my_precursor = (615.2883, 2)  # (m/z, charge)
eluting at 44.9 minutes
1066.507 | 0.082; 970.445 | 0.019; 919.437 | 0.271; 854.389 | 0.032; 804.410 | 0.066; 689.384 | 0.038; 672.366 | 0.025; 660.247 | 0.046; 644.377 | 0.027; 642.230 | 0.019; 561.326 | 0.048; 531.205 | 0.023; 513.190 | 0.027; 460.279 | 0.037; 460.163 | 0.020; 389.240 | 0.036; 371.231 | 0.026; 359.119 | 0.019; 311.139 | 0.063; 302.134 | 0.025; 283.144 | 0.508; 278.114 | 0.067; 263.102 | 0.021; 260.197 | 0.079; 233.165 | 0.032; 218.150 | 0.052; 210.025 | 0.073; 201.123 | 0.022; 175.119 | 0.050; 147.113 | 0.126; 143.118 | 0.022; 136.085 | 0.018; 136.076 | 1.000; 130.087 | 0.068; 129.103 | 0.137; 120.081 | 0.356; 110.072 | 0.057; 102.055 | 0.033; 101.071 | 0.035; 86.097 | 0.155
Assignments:
| m/z | ion |
|---|---|
| 136.08 | imm Y |
| 283.14 | a2 |
| 120.08 | imm F |
| 919.44 | y8 |
| 86.10 | imm L/I |
| 129.10 | y1-H2O |
| 147.11 | y1 |
| 1066.51 | y9 |
| 260.20 | y2 |
| 130.09 | y1-NH3 |
| 804.41 | y7 |
| 311.14 | b2 |
| 561.33 | y5 |
| 689.38 | y6 |
| 460.28 | y4 |
| 389.24 | y3 |
| 101.07 | imm Q |
| 102.06 | imm E |
| 371.23 | y3-H2O |
| 302.13 | internal TAE |
| 263.10 | internal FD |
| 359.12 | internal DDQ |
Top hit: YFDDQTAEIK
Chance of being right: 99%
Molecular formula: C55H80N12O20
Share of listed intensity explained: 84%
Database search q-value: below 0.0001
Protein match: Uncharacterized protein (Esi_0256_0031, D7FTS0)
Taxon: Ectocarpus siliculosus

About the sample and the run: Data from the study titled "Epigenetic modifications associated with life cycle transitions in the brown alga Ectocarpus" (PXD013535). Sample species: Ectocarpus siliculosus. Recorded for this sample: strain: Ec32; material: histones from isolated nuclei; extract: acid-extracted histones, SDS-PAGE gel band, protease digest. Proteolysis: trypsin. Tandem mass spectra were obtained on Q Exactive HF-X by means of HCD fragmentation.